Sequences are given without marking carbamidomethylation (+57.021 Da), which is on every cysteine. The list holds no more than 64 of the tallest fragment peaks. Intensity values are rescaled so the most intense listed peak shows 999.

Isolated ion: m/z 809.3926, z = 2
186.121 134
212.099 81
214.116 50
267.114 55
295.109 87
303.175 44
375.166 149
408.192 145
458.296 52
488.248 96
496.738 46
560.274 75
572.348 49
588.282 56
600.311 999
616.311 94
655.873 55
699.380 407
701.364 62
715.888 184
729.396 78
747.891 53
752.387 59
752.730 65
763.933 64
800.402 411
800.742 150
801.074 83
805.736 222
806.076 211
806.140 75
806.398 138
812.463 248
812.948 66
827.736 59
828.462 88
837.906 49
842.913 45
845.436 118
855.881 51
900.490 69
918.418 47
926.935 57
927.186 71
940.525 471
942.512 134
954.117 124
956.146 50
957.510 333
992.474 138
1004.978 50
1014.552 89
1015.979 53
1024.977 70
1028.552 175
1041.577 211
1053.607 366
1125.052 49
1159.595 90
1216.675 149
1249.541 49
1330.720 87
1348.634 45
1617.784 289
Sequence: AVVVDSLIEDADEDK (confidence 60%)
Neutral mass: 1616.771 Da
Marked peaks: 1249.541 y11, 1348.634 y12, 800.402 precursor-H2O++, 1617.784 precursor

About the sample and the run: Taxon: Cuniculiplasma divulgatum. Recorded for this sample: strain: S5 (JCM 30642T); material: cells; medium: modified DSMZ medium 88. enzyme=trypsin.